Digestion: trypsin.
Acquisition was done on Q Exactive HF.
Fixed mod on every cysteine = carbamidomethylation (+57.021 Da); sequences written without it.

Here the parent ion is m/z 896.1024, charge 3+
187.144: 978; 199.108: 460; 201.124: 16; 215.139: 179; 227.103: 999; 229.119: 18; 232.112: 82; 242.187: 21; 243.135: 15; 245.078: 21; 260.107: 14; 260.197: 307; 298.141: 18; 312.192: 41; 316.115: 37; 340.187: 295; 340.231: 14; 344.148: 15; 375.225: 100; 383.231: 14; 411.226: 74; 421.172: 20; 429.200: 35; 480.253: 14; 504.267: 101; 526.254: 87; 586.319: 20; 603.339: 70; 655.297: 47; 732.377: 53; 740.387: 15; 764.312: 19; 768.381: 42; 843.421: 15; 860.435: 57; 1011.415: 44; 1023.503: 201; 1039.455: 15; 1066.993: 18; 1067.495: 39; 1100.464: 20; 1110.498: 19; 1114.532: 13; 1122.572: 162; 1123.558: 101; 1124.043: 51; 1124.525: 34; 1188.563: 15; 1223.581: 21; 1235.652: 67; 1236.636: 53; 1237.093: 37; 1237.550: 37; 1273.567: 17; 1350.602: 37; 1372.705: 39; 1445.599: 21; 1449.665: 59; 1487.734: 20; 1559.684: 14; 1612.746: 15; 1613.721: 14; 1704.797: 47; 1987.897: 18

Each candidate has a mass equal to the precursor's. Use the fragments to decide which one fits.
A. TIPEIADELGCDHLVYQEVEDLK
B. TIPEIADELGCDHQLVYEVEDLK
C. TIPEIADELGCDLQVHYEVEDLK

TIPEIADELGCDHLVYQEVEDLK, listed as A. b and y ion matches: 16 for A, 14 for B and 13 for C.

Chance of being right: 99%
Peak annotations: 187.144: a2 | 199.108: internal-PE-CO | 201.124: internal-EV-CO | 215.139: b2 | 227.103: internal-PE | 229.119: internal-EV | 242.187: y2-H2O | 243.135: internal-EI | 245.078: internal-DE | 260.197: y2 | 312.192: b3 | 316.115: internal-ADE | 340.187: internal-IPE | 344.148: internal-VED | 375.225: y3 | 411.226: internal-PEIA | 421.172: internal-YQE | 429.200: internal-EIAD | 504.267: y4 | 526.254: internal-PEIAD | 603.339: y5 | 655.297: internal-PEIADE | 732.377: y6 | 740.387: b7 | 843.421: y7-NH3 | 860.435: y7 | 1023.503: y8 | 1066.993: y18^2 | 1067.495: y18^2 13C | 1114.532: y19-H2O^2 | 1122.572: y9 | 1235.652: y10 | 1372.705: y11 | 1487.734: y12 | 1704.797: y14